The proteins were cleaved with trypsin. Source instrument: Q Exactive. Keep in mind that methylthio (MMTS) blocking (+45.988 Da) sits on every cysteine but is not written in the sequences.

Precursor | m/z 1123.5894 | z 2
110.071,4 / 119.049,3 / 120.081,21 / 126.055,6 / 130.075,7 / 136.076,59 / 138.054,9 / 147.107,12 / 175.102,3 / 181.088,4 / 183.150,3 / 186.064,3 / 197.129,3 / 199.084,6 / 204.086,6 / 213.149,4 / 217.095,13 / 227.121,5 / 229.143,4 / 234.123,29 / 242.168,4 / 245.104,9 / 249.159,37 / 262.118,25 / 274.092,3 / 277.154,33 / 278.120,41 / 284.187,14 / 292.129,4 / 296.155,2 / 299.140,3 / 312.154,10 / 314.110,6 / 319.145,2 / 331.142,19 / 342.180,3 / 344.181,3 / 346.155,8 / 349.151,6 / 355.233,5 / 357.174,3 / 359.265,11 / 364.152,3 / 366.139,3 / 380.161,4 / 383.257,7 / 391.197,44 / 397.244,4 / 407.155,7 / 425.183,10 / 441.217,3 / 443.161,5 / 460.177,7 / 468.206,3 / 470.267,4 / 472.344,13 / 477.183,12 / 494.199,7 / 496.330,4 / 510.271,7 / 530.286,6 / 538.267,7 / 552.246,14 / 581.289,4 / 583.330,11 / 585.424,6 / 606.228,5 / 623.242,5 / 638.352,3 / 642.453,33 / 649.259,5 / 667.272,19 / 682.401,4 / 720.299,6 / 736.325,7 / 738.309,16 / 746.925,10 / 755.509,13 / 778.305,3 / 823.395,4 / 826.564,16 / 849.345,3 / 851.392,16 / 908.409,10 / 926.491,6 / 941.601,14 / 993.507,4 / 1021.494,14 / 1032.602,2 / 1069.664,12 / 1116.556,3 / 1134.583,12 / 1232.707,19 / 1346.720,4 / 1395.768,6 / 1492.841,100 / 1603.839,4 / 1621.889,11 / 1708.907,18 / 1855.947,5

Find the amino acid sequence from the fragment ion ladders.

Charge 2+ and m/z 1123.5894 put the neutral mass of the precursor at 2245.164 Da.

Starting from water plus a proton (19.018), the y series reads from the C-terminus:
y? 359.265: +340.247 = a gap, not read here
y? 472.344: +113.079 = L/I
y? 585.424: +113.080 = L/I
y? 642.453: +57.029 = G
y? 826.564: +184.111 = perhaps A + L/I (order unknown)
y? 941.601: +115.037 = D
y? 1069.664: +128.063 = Q
y? 1492.841: +423.177 = a gap, not read here
y? 1621.889: +129.048 = E
y? 1708.907: +87.018 = S
From the final y ion to the full peptide (MH+): 537.26 = a gap, not read here

b-ion ladder, read starting at the N-terminus, from a single proton (1.007):
b2 277.154: +276.147 = perhaps L/I + Y (order unknown)
b3 391.197: +114.043 = N
b4 538.267: +147.070 = F
b? 851.392: +313.125 = a gap, not read here

The complement of y 1492.841 lies 97.05 from b 851.392: P
The complement of y 1069.664 lies 326.12 from b 851.392: maybe Y + Y

These singly charged ions give only part of the sequence: [gap 276.147]NFSEP[gap 326.12]QD[gap 184.111]GLL[gap 340.247]. Mass does not tell L from I, so L stands for either.

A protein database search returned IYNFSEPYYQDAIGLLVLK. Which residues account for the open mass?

Gap 276.147 -> IY (276.147)
Gap 326.12 -> YY (326.127)
Gap 184.111 -> AI (184.121)
Gap 340.247 -> VLK (340.247)
The peptide's calculated mass is 2245.167 Da.

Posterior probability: 99%
Ions assigned: 120.081 (Imm-F) | 136.076 (Imm-Y) | 234.123 (int NF-CO) | 249.159 (a2) | 262.118 (int NF) | 277.154 (b2) | 292.129 (int YQ) | 331.142 (int NFS-H2O) | 349.151 (int NFS) | 355.233 (int AIGL) | 357.174 (int DAIG) | 359.265 (y3) | 364.152 (int FSE) | 391.197 (b3) | 407.155 (int YQD) | 425.183 (int YNF) | 472.344 (y4) | 510.271 (a4) | 538.267 (b4) | 552.246 (int PYYQ) | 585.424 (y5) | 642.453 (y6) | 667.272 (int PYYQD) | 736.325 (b6-H2O) | 738.309 (int PYYQDA) | 746.925 (y13²⁺) | 823.395 (a7) | 826.564 (y8) | 851.392 (b7) | 941.601 (y9) | 1069.664 (y10) | 1232.707 (y11) | 1395.768 (y12) | 1492.841 (y13) | 1621.889 (y14) | 1708.907 (y15)